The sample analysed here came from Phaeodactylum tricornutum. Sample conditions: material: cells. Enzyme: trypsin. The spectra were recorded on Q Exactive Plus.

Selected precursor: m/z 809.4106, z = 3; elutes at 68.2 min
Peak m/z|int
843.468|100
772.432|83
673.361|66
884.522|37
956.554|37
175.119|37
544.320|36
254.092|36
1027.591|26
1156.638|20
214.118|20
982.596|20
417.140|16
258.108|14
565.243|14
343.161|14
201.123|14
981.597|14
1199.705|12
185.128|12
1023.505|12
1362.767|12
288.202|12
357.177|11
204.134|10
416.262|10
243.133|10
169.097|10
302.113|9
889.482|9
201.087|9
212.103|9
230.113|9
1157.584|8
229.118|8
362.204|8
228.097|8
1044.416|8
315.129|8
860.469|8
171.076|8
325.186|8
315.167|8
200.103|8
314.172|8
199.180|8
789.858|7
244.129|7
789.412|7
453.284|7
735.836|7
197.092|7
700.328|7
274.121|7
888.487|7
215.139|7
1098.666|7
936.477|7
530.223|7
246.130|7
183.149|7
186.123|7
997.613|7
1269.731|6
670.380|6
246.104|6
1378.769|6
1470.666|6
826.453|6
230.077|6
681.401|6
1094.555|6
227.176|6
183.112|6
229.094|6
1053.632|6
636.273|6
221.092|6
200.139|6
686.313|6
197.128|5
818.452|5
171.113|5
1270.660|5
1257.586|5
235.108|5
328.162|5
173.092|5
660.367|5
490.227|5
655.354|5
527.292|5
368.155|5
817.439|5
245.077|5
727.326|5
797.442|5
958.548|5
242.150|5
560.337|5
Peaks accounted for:
* 175.119 = y_1
* 288.202 = y_2
* 416.262 = y_3
* 544.320 = y_4
* 673.361 = y_5
* 772.432 = y_6
* 843.468 = y_7
* 956.554 = y_8
* 1027.591 = y_9
* 1156.638 = y_10
* 1269.731 = y_11
* 214.118 = b_2
* 328.162 = b_3
* 1044.416 = b_10
* 700.328 = b_13 2+
* 1470.666 = b_14
* 735.836 = b_14 2+
* 527.292 = y_4-NH3
* 655.354 = y_5-H2O
* 197.092 = b_2-NH3
* 368.155 = b_4-NH3
* 727.326 = b_14-NH3 2+
* 186.123 = a_2
* 171.113 = int. AV
* 173.092 = int. EA-CO
* 185.128 = int. AL
* 199.180 = int. LL-CO
* 200.139 = int. AK
* 201.087 = int. EA
* 201.123 = int. DL-CO
* 215.139 = int. LE-CO
* 227.176 = int. LL
* 229.094 = int. NN
* 229.118 = int. DL
* 230.113 = int. EQ-CO
* 242.150 = int. QI
* 243.133 = int. LE
* 244.129 = int. KD
* 258.108 = int. EQ
* 314.172 = int. LEA
* 315.167 = int. DAK
* 357.177 = int. VEQ
Sequence: VNNGDDDAKDLLEALAVEQQIR, 99%
Elemental formula: C101H168N30O39
Calculated monoisotopic mass: 2425.2085 Da
Precursor mass error: +0.6 ppm
Explained intensity: 57%
Backbone bonds with an ion: 14 of 21
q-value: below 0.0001
Protein match: Uncharacterized protein (PHATRDRAFT_47215, B7G2V7)
Measured neutral mass: 2425.210 Da
Order not fixed by the main ion series: V1-N2, G4-D10